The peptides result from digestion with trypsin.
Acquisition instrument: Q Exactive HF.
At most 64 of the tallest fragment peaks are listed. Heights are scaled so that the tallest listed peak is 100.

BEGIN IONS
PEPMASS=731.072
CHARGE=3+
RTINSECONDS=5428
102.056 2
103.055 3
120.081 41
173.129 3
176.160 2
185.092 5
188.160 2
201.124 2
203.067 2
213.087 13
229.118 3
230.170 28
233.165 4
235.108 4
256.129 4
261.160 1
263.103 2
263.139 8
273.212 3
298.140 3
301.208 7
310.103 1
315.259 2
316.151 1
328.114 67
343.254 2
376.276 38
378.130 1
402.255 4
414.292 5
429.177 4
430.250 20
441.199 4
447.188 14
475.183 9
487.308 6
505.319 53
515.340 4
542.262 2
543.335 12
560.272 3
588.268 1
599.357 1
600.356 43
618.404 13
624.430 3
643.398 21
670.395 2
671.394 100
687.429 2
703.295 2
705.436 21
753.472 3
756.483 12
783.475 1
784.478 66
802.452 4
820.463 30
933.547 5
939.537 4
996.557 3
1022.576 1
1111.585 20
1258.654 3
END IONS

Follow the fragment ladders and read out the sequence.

At charge 3+, a precursor m/z of 731.072 gives a neutral mass of 2190.194 Da.

The y ions, taken from the C-terminus, build up from water plus a proton (19.018):
y1 376.276: +357.258 = K(+229.16)
y2 505.319: +129.043 = E
y3 618.404: +113.085 = L/I
y4 705.436: +87.032 = S
y5 820.463: +115.027 = D
y6 933.547: +113.084 = L/I
The last y ion falls 1257.65 short of MH+, which corresponds to an unresolved gap

Here is the b series, read from the N-terminus and starting from a proton (1.007):
b1 301.208: +300.201 = A with the terminal +229.16
b2 430.250: +129.042 = E
b3 543.335: +113.085 = L/I
b4 600.356: +57.021 = G
b5 671.394: +71.038 = A
b6 784.478: +113.084 = L/I
b8 996.557: +212.079 = maybe D + P; order not shown
b9 1111.585: +115.028 = D
b10 1258.654: +147.069 = F

These singly charged ions give only part of the sequence: (+229.16)-AELGAL<212.079>DFLDSLEK(+229.16). I and L are not distinguished.

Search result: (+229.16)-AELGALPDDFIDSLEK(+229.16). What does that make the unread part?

Gap 212.079 -> PD (212.080)
The whole peptide comes to 2190.183 Da, against 2190.194 measured.

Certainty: 99%
Peak labels:
376.276,y1 +K(+229.16)
505.319,y2 +E
618.404,y3 +L
705.436,y4 +S
820.463,y5 +D
933.547,y6 +I
301.208,b1 +(+229.16)-A
430.250,b2 +E
543.335,b3 +L
600.356,b4 +G
671.394,b5 +A
784.478,b6 +L
996.557,b8 +PD
1111.585,b9 +D
1258.654,b10 +F
487.308,y2-H2O
687.429,y4-H2O
802.452,y5-H2O
273.212,a1
402.255,a2
515.340,a3
643.398,a5
756.483,a6
173.129,internal SL-CO
185.092,internal PD-CO
201.124,internal SL
203.067,internal DS
213.087,internal PD
229.118,internal ID
233.165,internal FI-CO
235.108,internal DF-CO
261.160,internal FI
263.103,internal DF
298.140,internal IDS-H2O
316.151,internal IDS
328.114,internal PDD
378.130,internal DDF
441.199,internal LPDD
475.183,internal PDDF
588.268,internal PDDFI
703.295,internal PDDFID
102.056,E immonium
120.081,F immonium
230.170,cleaved tag